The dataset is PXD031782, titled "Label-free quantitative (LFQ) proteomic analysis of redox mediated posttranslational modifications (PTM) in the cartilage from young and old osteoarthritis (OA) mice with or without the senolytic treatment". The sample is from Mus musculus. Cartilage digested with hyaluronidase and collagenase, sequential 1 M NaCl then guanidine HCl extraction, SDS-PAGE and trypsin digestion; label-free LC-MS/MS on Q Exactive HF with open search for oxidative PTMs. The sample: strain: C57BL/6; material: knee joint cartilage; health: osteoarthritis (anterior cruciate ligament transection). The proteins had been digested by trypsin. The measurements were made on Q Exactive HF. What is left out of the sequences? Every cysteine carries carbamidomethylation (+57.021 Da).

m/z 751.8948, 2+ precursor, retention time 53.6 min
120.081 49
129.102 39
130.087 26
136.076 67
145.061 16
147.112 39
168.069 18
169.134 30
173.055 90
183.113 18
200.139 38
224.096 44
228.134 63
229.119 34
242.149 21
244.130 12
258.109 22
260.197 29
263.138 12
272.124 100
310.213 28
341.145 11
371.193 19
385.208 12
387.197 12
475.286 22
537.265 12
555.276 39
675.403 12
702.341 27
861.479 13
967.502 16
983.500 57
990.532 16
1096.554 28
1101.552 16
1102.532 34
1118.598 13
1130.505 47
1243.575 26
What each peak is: y_1 +K at 147.112 | y_2 +I at 260.197 | y_4 +TN at 475.286 | y_6 +SL at 675.403 | y_7 +W at 861.479 | y_8 +E at 990.532 | y_9 +Q at 1118.598 | b_1 +[Carbamyl]-E at 173.055 | b_2 +V at 272.124 | b_3 +I at 385.208 | y_1-H2O at 129.102 | y_1-NH3 at 130.087 | y_9-NH3 at 1101.552 | a_1 at 145.061 | a_2 at 244.130 | internal-IQE at 371.193
Putative IDs:
1) [Carbamyl]-EVIQEWSLTNIK, probability 0.90
Modified residues: carbamylation on the N-terminus; Explained intensity: 39%; Bonds covered: 9 of 11; From protein: Talin-1 (Tln1, P26039); Species: Mus musculus; Precursor neutral mass: 1501.775 Da